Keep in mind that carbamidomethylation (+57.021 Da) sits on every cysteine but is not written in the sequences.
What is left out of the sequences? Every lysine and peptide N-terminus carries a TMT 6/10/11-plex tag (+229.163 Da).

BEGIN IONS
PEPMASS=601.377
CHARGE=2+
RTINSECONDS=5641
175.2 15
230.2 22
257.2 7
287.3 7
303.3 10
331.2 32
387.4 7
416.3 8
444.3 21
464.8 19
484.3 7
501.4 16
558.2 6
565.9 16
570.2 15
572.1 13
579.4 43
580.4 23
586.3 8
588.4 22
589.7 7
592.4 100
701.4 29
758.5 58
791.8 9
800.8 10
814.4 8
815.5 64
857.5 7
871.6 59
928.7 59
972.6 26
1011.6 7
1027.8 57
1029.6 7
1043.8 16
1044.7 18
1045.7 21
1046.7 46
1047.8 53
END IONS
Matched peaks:
- y1, 175.2
- y2-NH3, 257.2
- a1, 303.3
- b1, 331.2
- y3, 387.4
- a2, 416.3
- b2, 444.3
- b3 or y4, 501.4
- b4, 588.4
- precursor-H2O 2+, 592.4
- y6, 701.4
- y7, 758.5
- b6, 815.5
- y8, 871.6
- b7, 928.7
- b8, 1027.8
Candidates:
1. TIGSLNLVR	99%
Mods: only the fixed ones; Formula: C50[13C]4H97N14[15N]O15; Bond coverage: 7 of 8; From protein: TIGR02452 family protein (PAPYR_5793, A0ABQ8UHX8); Residues: 134-142; Taxon: Paratrimastix pyriformis; Stretches of unproven order: L5-N6

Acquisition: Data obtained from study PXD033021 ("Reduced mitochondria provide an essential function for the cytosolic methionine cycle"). Material from Paratrimastix pyriformis was analysed. The sample: material: cells; tmt channels: differential centrifugation subcellular fractions (LOPIT). The protein sample was treated with trypsin for digestion. Spectra were recorded on Orbitrap Fusion using CID fragmentation. MS2 resolution: low (0.5 m/z tolerance).